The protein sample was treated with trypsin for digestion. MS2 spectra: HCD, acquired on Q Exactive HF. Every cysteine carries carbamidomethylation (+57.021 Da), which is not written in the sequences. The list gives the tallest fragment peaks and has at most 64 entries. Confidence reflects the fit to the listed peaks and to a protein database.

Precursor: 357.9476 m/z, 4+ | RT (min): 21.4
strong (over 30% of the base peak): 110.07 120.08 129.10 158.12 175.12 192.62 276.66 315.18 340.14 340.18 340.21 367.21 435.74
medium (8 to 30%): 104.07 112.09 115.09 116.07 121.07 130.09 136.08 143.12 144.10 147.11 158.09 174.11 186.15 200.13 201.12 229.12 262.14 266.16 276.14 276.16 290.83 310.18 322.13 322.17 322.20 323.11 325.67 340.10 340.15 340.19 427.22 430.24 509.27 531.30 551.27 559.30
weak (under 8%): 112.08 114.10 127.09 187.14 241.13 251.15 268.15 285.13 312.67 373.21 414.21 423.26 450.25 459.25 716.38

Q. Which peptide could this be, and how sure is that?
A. TRGPFHFRAPSR
Certainty: 0.99

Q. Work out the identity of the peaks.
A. 110.07 is imm(H) | 112.09 is imm(R-NH3) | 120.08 is imm(F) | 158.09 is b3²⁺ | 175.12 is y1 | 241.13 is b2-NH3 | 285.13 is internal FH | 290.83 is y7³⁺ | 315.18 is b3 | 367.21 is y6²⁺ | 427.22 is y7-NH3²⁺ | 430.24 is y4 | 435.74 is y7²⁺ | 509.27 is y8²⁺ | 531.30 is a5 | 559.30 is b5 | 716.38 is y6-NH3

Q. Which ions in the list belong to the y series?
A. y1, y4, y6, y7 and y8.

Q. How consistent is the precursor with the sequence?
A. The m/z calculates to 357.9456, so the error is +5.5 ppm.

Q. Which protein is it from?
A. Large ribosomal subunit protein uL13A (RPL16A, P26784, Saccharomyces cerevisiae), residues 67 to 78; it is shared, with other genes numbering 1.